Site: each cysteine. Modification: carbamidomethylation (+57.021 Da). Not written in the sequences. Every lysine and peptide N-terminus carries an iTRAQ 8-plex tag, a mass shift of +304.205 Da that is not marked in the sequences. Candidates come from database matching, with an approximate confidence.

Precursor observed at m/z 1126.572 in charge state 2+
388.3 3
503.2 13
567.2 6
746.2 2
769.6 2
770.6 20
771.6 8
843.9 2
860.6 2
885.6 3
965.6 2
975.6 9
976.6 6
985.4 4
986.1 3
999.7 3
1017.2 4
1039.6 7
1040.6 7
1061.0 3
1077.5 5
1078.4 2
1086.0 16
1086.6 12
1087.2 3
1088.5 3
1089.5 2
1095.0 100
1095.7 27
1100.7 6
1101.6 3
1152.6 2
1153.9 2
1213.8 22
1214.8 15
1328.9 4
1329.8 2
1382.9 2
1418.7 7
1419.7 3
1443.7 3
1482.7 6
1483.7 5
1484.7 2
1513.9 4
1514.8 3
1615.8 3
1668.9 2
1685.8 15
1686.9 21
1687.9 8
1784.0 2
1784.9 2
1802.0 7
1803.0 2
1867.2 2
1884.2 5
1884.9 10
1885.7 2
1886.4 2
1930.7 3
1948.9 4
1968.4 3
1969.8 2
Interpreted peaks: 567.2 -> b2+; 770.6 -> y3+; 771.6 -> y3+ isotope; 885.6 -> y4+; 999.7 -> y5+; 1039.6 -> b7+; 1100.7 -> y6+; 1101.6 -> y6+ isotope; 1152.6 -> b8+; 1213.8 -> y7+; 1214.8 -> y7+ isotope; 1328.9 -> y8+; 1329.8 -> y8+ isotope; 1482.7 -> b11+; 1483.7 -> b11+ isotope; 1513.9 -> y10+; 1514.8 -> y10+ isotope; 1668.9 -> y12-NH3+; 1685.8 -> y12+; 1802.0 -> b13+; 1803.0 -> b13+ isotope
Putative peptide: M[Oxidation]DATANDITNDRYK [99%]
PTMs: oxidation on M1
Elemental formula: C80[13C]14H154N26[15N]2O33S
Explained intensity: 31%
Bond coverage: 9 of 13
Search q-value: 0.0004
Neutral mass: 2251.129 Da
Stretches of unproven order: M1-D2, A3-T4, A5-N6, R12-Y13

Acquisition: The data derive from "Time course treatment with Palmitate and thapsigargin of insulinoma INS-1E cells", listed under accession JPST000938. The analysed material came from Rattus rattus. Sample details: material: INS-1E insulinoma cells; strain: INS-1E. Protease for the digest: trypsin. The instrument was LTQ Orbitrap Velos, and the fragmentation method was CID. The fragment scans are low resolution (about ±0.5 m/z).